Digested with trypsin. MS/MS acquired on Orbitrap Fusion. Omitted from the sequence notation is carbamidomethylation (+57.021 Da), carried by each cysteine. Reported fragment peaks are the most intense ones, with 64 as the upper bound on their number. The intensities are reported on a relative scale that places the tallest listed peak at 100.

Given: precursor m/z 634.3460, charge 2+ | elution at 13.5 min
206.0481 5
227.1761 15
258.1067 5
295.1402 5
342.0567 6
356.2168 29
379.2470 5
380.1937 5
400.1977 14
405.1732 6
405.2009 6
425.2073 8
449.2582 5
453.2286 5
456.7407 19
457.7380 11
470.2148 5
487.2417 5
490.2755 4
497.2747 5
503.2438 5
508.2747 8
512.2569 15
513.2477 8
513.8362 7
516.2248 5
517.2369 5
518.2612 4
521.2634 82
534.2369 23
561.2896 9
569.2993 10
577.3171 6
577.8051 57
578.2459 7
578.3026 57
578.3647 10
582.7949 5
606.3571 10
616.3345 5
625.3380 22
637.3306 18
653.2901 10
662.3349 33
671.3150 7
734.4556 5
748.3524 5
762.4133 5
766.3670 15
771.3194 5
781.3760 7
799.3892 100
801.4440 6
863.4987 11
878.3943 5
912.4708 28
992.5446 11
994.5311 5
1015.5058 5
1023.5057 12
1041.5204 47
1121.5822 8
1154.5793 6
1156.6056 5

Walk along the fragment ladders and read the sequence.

Precursor neutral mass is 1266.677 Da (m/z 634.3460, charge state 2+).

Start at 19.018 (water plus a proton) and follow the y series from the C-terminus:
y 405.2009: +386.1831 = a gap, not read here
y 534.2369: +129.0360 = E
y 662.3349: +128.0980 = K
y 799.3892: +137.0543 = H
y 912.4708: +113.0816 = L/I
y 1041.5204: +129.0496 = E
What is left from the last y ion to MH+: 226.16 = a mass that would fit L/I + L/I

Beginning at a proton (1.007), read the b ions from the N-terminus:
b2 227.1761: +226.1688 = a mass that would fit L/I + L/I
b3 356.2168: +129.0407 = E
b5 606.3571: +250.1403 = possibly H + L/I
b6 734.4556: +128.0985 = K
b7 863.4987: +129.0431 = E
b8 992.5446: +129.0459 = E
b9 1121.5822: +129.0376 = E
Whole peptide (MH+, less water) minus the last b ion: 128.09 = K

Reading, N- to C-terminus: [226.1688]ELHKEEEK (unresolved stretches are given as masses). L = Leu or Ile.

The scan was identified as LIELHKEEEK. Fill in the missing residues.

LI accounts for the 226.1688 gap (calc. 226.168).
Total: 1266.682 Da calculated, 1266.677 Da from the precursor.

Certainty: 0.99
Fragment ions: 227.18 is b2, 356.22 is b3, 379.25 is int(LHK), 380.19 is int(ELH), 400.20 is y6++, 405.20 is y3, 456.74 is y7++, 512.26 is y8-H2O++, 516.22 is y4-H2O, 521.26 is y8++, 534.24 is y4, 561.29 is b9++, 569.30 is y9-NH3++, 577.81 is y9++, 578.30 is y9++ M+1, 578.36 is a5, 606.36 is b5, 625.34 is precursor-H2O++, 662.33 is y5, 734.46 is b6, 781.38 is y6-H2O, 799.39 is y6, 863.50 is b7, 912.47 is y7, 992.54 is b8, 1023.51 is y8-H2O, 1041.52 is y8, 1121.58 is b9